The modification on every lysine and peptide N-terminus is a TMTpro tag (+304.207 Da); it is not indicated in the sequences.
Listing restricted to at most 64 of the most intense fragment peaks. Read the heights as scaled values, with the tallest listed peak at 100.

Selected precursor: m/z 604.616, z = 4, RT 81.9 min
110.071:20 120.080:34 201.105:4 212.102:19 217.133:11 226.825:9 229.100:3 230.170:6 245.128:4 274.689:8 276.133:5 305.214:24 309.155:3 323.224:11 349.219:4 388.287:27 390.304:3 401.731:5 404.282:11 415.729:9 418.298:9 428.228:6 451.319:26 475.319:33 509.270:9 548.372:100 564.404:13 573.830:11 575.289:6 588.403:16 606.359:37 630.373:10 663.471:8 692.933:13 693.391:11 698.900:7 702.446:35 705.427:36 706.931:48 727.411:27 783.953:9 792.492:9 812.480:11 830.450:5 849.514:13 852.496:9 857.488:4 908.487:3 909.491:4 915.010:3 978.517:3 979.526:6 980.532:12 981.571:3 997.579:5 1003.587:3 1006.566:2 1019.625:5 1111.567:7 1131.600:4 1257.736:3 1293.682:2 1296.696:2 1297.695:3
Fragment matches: 120.080 = F immonium | 212.102 = int PN | 217.133 = int PF-CO | 245.128 = int PF | 274.689 = y2^2 | 276.133 = int FQ | 305.214 = cleaved tag | 309.155 = int PNP | 390.304 = a1 | 418.298 = b1 | 451.319 = y1 | 475.319 = b2 | 548.372 = y2 | 606.359 = b3 | 705.427 = b4 | 706.931 = b7^2 | 792.492 = y4 | 812.480 = b9^2 | 852.496 = b5 | 1003.587 = y6
Peptide call: IGMVFQKPNPFPK
Confidence: 0.99
PTMs: only the fixed ones; Molecular formula: C96[13C]21H186N20[15N]6O25S; Calculated monoisotopic mass: 2414.4330 Da; Source protein: Phosphate import ATP-binding protein PstB (pstB, Q6MMH0)

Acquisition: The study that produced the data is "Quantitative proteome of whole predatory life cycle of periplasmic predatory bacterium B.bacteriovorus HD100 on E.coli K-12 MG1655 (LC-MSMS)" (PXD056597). The sample was prepared from Bdellovibrio bacteriovorus HD100. Enzyme used for proteolysis: trypsin. Measurements were performed with Orbitrap Fusion Lumos as the instrument.